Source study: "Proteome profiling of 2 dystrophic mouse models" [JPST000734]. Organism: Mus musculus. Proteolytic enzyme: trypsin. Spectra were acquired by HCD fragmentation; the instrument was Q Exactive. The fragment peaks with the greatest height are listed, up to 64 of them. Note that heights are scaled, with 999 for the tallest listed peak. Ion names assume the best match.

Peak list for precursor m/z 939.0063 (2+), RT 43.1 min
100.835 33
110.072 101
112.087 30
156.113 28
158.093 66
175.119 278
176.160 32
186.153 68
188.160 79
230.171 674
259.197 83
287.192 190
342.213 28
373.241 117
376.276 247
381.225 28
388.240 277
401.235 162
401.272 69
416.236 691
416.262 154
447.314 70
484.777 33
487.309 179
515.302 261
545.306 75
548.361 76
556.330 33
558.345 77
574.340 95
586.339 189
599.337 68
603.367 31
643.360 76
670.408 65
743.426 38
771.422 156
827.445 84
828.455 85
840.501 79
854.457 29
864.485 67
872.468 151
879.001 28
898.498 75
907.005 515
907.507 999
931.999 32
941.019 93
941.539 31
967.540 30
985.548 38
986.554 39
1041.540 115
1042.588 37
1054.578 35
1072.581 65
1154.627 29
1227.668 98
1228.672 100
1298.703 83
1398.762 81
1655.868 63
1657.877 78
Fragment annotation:
175.12: y1
416.26: y3
545.31: y4
287.19: b1
416.24: b2
515.30: b3
586.34: b4
643.36: b5
771.42: b6
872.47: b7
985.55: b8
1072.58: b9
158.09: y1-NH3
828.46: y7-CH4SO
941.54: y8-CH4SO
1042.59: y9-CH4SO
1227.67: y11-CH4SO
1298.70: y12-CH4SO
854.46: b7-H2O
967.54: b8-H2O
1054.58: b9-H2O
259.20: a1
388.24: a2
487.31: a3
558.35: a4
743.43: a6
907.01: parent-CH4SO++
112.09: R-NH3 immonium
230.17: intact tag
907.51: parent-CH4SO++ 13C
986.55: b8 13C
1228.67: y11-CH4SO 13C
Rank 1: (+229.16)-GEVAGQTLSLM(+15.99)EQLR (confident, 99%)
Molecular formula: C76[13C]4H138N21[15N]O27S; Mass error: +2.8 ppm; Share of listed intensity explained: 72%; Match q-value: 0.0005; Protein: Glutamine--tRNA ligase (Qars1, Q8BML9); Residues whose order the peaks leave open: L10-M11, Q13-L14